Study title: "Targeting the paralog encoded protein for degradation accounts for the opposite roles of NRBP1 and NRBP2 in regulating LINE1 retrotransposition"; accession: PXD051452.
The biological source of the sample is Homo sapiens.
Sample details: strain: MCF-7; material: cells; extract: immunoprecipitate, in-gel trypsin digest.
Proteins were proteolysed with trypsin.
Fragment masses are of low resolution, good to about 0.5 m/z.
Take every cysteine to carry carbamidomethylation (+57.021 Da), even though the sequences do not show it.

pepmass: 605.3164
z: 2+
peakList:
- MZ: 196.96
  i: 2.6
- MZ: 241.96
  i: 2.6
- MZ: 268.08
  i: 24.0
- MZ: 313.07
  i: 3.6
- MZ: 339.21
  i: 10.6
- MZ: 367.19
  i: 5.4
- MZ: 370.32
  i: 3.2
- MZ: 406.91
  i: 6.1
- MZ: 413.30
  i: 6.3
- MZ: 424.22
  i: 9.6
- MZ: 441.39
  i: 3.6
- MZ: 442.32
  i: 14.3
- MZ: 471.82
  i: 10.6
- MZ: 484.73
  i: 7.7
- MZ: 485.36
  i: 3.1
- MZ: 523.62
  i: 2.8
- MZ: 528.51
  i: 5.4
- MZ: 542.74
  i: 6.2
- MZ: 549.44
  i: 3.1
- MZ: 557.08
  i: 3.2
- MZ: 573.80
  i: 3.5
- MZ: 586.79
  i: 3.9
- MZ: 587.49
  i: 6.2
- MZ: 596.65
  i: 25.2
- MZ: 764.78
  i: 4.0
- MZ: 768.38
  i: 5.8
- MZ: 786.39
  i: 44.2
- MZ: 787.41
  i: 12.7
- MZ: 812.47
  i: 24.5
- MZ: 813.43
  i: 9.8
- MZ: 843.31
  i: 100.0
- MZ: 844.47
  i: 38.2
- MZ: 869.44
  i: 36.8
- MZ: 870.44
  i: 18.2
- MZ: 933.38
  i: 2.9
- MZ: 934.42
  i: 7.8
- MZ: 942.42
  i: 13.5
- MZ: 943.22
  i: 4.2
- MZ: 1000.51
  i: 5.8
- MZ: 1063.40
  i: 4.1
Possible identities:
1) (+26.02)-AGLVGPEFHEK, good, 85%
2) another sequence or form, speculative, 15%
Modified residues: an acetaldehyde adduct on the N-terminus; Bond coverage: 5 of 10; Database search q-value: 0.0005; Organism: Homo sapiens; Observed mass: 1208.618 Da; Residues whose order the peaks leave open: A1-L3, P6-H9
What each peak is: b_3 at 268.08, a_4 at 339.21, b_4 at 367.19, b_5 at 424.22, y_8++ at 471.82, y_6-H2O at 768.38, y_6 at 786.39, y_6 isotope at 787.41, y_7 at 843.31, y_7 isotope at 844.47, b_9 at 934.42, y_8 at 942.42, y_8 isotope at 943.22, b_10 at 1063.40